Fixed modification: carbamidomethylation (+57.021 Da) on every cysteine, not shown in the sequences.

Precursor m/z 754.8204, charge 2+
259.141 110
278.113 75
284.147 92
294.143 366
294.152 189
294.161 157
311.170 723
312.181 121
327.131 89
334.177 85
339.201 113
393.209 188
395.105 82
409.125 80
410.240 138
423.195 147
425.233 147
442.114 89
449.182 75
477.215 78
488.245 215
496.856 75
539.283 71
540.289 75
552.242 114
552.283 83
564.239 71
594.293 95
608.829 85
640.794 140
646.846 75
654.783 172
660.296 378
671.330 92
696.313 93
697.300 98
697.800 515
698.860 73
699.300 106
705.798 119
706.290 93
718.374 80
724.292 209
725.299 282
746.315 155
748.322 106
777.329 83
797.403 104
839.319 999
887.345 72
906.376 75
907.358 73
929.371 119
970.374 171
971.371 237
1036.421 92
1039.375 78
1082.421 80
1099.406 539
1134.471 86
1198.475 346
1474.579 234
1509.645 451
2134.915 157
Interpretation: NPVVEMDGDEM[+15.9949]TR, probability 99%
Formula: C59H97N17O25S2 | Calculated monoisotopic mass: 1507.6283 Da | Precursor mass error: -1.4 ppm | From protein: Probable isocitrate dehydrogenase [NADP], mitochondrial (idp1, O14254) | Location: 39-51 | Protein's organism: Schizosaccharomyces pombe
Assigned peaks:
y(7): 839.319
b(3): 311.170
y(9): 1099.406
y(12)++: 697.800
y(6)-CH4SO: 660.296
b(3)-NH3: 294.143
y(10): 1198.475
y(4)-CH4SO: 488.245
y(6): 724.292
b(4)-NH3: 393.209
y(8): 970.374
precursor-NH3++: 746.315
y(3): 423.195
b(4): 410.240
y(4): 552.242
y(2)-NH3: 259.141
y(6)-H2O: 706.290
y(10)-CH4SO: 1134.471
b(5): 539.283

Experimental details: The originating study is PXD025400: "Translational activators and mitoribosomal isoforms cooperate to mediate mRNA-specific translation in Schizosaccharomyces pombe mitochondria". The sample was prepared from Schizosaccharomyces pombe 927. Experimental condition: material: mitochondria; extract: anti-cMyc immunoprecipitate. Cleaved with trypsin. Note that the instrument was timsTOF Pro.